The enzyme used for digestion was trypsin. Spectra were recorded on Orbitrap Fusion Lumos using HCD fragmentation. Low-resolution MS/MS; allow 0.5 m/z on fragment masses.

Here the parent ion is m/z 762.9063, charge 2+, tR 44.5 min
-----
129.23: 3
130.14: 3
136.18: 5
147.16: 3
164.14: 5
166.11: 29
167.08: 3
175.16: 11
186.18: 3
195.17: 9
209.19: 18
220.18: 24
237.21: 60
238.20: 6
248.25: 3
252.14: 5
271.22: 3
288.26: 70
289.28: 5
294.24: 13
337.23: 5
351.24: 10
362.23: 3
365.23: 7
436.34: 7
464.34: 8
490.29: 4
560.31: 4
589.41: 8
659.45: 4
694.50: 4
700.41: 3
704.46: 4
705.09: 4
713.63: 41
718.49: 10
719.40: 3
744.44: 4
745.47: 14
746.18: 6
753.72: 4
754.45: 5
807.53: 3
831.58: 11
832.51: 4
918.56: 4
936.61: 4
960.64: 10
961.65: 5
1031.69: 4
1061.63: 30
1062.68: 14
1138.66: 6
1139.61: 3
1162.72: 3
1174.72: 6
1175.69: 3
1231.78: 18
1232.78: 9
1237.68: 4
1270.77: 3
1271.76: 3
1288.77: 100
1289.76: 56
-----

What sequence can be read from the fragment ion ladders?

In neutral form, the 2+ precursor at m/z 762.9063 has a mass of 1523.798 Da.

y series | from C-terminus | start H2O + H+ (19.018):
y1 175.16: +156.14 = R
y2 288.26: +113.10 = L/I
y4 490.29: +202.03 = tentatively A + M, or D + S, or T + T, order unknown
y5 589.41: +99.12 = V
y6 718.49: +129.08 = E
y7 831.58: +113.09 = L/I
y8 960.64: +129.06 = E
y9 1061.63: +100.99 = T
y10 1174.72: +113.09 = L/I
y11 1231.78: +57.06 = G
y12 1288.77: +56.99 = G
Taking the last y ion from MH+ leaves 236.04 = tentatively H + V, order unknown

Stepping through the b ions from the N-terminus, beginning from a proton (1.007):
b2 237.21: +236.20 = tentatively H + V, order unknown
b3 294.24: +57.03 = G
b4 351.24: +57.00 = G
b5 464.34: +113.10 = L/I
b7 694.50: +230.16 = tentatively D + D, or E + T, or M + V, order unknown
b8 807.53: +113.03 = L/I
b9 936.61: +129.08 = E
b ion 1237.68: +301.07 = tentatively D + W, order unknown
Gap from the last b ion to MH+ - H2O: 269.11 = tentatively L/I + R, order unknown

Partial sequence: [236.20 Da]GGLTELEV[202.03 Da]LR. Leu and Ile weigh the same, so both are written L.

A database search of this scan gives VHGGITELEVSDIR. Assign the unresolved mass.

The gap of 236.20 is VH, calculated 236.127.
The gap of 202.03 is SD, calculated 202.059.
Its calculated mass is 1523.794 Da, and the precursor gives 1523.798.

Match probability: 0.99
Peak labels: 175.16 y1+ +R; 288.26 y2+ +I; 490.29 y4+ +SD; 589.41 y5+ +V; 718.49 y6+ +E; 831.58 y7+ +L; 960.64 y8+ +E; 1061.63 y9+ +T; 1174.72 y10+ +I; 1231.78 y11+ +G; 1288.77 y12+ +G; 713.63 y13++ +H; 237.21 b2+ +VH; 294.24 b3+ +G; 351.24 b4+ +G; 464.34 b5+ +I; 694.50 b7+ +TE; 807.53 b8+ +L; 936.61 b9+ +E; 1237.68 b12+ +VSD; 271.22 y2-NH3+; 700.41 y6-H2O+; 1270.77 y12-H2O+; 220.18 b2-NH3+; 918.56 b9-H2O+; 209.19 a2+; 436.34 a5+; 719.40 y6+ M+1; 832.51 y7+ M+1; 961.65 y8+ M+1; 1062.68 y9+ M+1; 1175.69 y10+ M+1; 1232.78 y11+ M+1; 1289.76 y12+ M+1